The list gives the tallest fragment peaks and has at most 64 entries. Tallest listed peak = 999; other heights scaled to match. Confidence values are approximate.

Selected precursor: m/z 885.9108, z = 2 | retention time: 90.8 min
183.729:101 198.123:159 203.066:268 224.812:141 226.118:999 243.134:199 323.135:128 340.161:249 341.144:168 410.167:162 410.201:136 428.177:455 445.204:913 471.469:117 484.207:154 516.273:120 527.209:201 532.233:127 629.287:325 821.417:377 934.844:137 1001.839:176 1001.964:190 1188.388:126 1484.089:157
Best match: LESGDLGNLNEPSPQNS (highly likely)
PTMs: none
Chemical formula: C72H115N21O31
Calculated monoisotopic mass: 1769.8068 Da
Precursor mass error: +0.1 ppm
Matched intensity: 50%
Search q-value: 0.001
Precursor neutral mass: 1769.807 Da
Fragment ions: [(203.07, "y2-NH3"), (243.13, "b2"), (323.14, "internal-NEP-H2O"), (340.16, "internal-PQN"), (341.14, "internal-NEP"), (410.20, "internal-PSPQ"), (428.18, "y4-NH3"), (445.20, "y4"), (484.21, "b5-H2O"), (532.23, "y5"), (629.29, "y6")]

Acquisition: Sample origin: Chlorobaculum tepidum TLS. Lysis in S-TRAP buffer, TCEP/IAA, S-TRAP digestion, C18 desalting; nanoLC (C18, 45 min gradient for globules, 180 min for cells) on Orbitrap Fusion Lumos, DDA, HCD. Sample details: material: whole cell lysate; time: 20 hours post incubation. Protein cleavage by trypsin. Peptide fragmentation: HCD.